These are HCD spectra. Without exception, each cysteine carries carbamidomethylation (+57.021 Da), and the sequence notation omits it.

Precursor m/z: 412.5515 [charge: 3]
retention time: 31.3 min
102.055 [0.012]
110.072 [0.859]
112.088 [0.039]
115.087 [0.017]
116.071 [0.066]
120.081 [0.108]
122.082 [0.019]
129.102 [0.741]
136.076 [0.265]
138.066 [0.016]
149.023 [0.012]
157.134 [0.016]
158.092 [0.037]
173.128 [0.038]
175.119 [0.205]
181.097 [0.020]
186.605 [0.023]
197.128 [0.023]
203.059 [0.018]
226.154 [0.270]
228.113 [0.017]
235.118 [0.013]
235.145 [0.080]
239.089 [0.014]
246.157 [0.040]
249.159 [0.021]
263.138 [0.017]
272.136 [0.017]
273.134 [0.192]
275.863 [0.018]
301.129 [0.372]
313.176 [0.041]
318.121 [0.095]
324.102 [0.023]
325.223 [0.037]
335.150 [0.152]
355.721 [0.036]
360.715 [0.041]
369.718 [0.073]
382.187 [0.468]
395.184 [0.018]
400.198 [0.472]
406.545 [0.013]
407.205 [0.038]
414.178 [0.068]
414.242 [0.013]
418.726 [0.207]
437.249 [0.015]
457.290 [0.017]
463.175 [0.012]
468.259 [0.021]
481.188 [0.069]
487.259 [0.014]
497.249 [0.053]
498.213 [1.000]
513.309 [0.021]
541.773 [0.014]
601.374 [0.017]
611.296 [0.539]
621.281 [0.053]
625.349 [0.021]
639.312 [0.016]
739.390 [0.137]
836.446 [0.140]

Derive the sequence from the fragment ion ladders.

The precursor at m/z 412.5515, charge 3+, has a neutral mass of 1234.633 Da.

Series: y; read from: C-terminus; start: water plus a proton (19.018):
y1 175.119: +156.101 = R
y2 335.150: +160.031 = C(+57.02)
y3 498.213: +163.063 = Y
y4 611.296: +113.083 = L/I
y5 739.390: +128.094 = K
y6 836.446: +97.056 = P
From the end of the y ladder to the whole peptide (MH+): 399.19 = a gap, not read here

b series, N-terminal end first, starting from the mass of a proton (1.007):
b2 301.129: +300.122 = a gap that fits H + Y, or N + W (order open)
b3 400.198: +99.069 = V
b4 497.249: +97.051 = P
b5 625.349: +128.100 = K

Combined: (300.122 Da)VPKLYCR. These steps give only the mass of each gap. Any L could be I.

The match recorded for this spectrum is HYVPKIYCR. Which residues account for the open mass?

300.122 = HY (calculated 300.122)
Total: 1234.628 Da calculated, 1234.633 Da from the precursor.

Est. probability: 99%
Peak annotations:
* 110.072 = imm(H)
* 112.088 = imm(R-NH3)
* 136.076 = imm(Y)
* 158.092 = y1-NH3
* 175.119 = y1
* 197.128 = int. VP
* 226.154 = int. PK
* 235.145 = int. YV-CO
* 263.138 = int. YV
* 273.134 = a2
* 301.129 = b2
* 313.176 = b5(2+)
* 318.121 = y2-NH3
* 324.102 = int. YC
* 325.223 = int. VPK
* 335.150 = y2
* 360.715 = b6-H2O(2+)
* 369.718 = b6(2+)
* 382.187 = b3-H2O
* 400.198 = b3
* 406.545 = precursor-H2O(3+)
* 418.726 = y6(2+)
* 468.259 = y7(2+)
* 481.188 = y3-NH3
* 497.249 = b4
* 498.213 = y3
* 611.296 = y4
* 625.349 = b5
* 739.390 = y5
* 836.446 = y6